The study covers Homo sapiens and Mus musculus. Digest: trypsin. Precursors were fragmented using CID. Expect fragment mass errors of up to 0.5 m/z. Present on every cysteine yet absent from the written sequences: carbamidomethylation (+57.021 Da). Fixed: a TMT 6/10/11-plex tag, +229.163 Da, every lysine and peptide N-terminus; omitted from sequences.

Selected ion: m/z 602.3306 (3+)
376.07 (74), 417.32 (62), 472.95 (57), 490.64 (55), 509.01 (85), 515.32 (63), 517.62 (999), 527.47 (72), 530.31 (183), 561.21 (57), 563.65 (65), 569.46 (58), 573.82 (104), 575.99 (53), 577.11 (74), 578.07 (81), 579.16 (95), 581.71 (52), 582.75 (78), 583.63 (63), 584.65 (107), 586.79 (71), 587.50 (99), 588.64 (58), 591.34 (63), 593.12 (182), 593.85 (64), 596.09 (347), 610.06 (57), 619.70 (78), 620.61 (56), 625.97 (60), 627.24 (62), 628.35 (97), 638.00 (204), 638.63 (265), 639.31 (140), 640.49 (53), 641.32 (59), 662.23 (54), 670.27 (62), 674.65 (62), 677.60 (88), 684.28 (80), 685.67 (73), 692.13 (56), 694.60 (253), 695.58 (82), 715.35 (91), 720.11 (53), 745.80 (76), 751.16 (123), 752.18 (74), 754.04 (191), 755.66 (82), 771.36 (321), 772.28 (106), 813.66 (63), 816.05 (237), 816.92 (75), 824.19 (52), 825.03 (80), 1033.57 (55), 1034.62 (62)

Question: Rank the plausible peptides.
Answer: {"REQEFDLQLLER": "high"}

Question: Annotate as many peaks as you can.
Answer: 515.32 = b2, 517.62 = b6 2+ or y8 2+, 530.31 = y4, 581.71 = y9 2+, 596.09 = precursor-H2O 3+, 638.63 = b8 2+, 694.60 = b9 2+, 751.16 = b10 2+, 771.36 = y6, 816.05 = b11 2+, 1033.57 = y8